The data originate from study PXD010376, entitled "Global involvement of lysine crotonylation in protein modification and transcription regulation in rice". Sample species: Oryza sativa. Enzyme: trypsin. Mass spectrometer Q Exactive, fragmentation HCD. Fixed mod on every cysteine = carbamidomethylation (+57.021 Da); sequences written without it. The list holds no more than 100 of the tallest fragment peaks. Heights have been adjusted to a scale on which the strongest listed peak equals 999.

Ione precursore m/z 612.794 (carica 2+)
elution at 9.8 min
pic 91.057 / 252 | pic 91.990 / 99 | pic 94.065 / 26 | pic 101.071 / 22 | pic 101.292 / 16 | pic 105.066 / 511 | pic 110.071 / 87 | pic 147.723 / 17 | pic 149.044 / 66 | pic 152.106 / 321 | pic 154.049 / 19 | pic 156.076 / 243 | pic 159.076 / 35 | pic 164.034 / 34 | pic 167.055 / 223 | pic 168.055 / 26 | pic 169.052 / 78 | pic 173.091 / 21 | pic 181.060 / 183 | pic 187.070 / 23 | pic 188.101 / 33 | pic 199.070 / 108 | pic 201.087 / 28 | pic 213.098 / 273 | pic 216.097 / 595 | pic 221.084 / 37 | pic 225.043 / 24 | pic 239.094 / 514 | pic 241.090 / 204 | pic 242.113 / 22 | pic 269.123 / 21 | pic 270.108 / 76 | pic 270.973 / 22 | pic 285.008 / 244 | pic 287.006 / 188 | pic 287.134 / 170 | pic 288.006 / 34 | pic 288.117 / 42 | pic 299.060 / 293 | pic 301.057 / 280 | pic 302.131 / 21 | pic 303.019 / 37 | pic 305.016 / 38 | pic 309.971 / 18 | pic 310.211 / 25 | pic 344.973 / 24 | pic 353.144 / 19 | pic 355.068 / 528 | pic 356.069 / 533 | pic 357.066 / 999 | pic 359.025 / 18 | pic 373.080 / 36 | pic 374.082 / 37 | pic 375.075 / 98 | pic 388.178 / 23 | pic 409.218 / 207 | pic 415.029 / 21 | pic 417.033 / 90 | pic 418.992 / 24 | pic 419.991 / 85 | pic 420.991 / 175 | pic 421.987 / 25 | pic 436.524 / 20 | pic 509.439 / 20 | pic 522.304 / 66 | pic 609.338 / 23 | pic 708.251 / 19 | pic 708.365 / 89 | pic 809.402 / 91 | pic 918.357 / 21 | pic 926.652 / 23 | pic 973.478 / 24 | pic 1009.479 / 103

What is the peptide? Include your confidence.
SQAETGEIK[+68.0262]GH
Est. probability: 90%
Alternatives: none found

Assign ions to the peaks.
imm(Q) at 101.07, imm(H) at 110.07, y1+ at 156.08, a2+ at 188.10, b2-NH3+ at 199.07, y2+ at 213.10, b2+ at 216.10, b3-H2O+ at 269.12, b3-NH3+ at 270.11, b3+ at 287.13, internal-ETG at 288.12, internal-AET at 302.13, y3+ at 409.22, y4+ at 522.30, y6+ at 708.37

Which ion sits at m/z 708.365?
The ion observed at m/z 708.365 is y6+. It represents the last 6 residues (GEIKGH), charge 1+.

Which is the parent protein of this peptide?
Ribulose bisphosphate carboxylase large chain (rbcL, P0C512), residues 228 to 238; it is shared, with other genes numbering 5.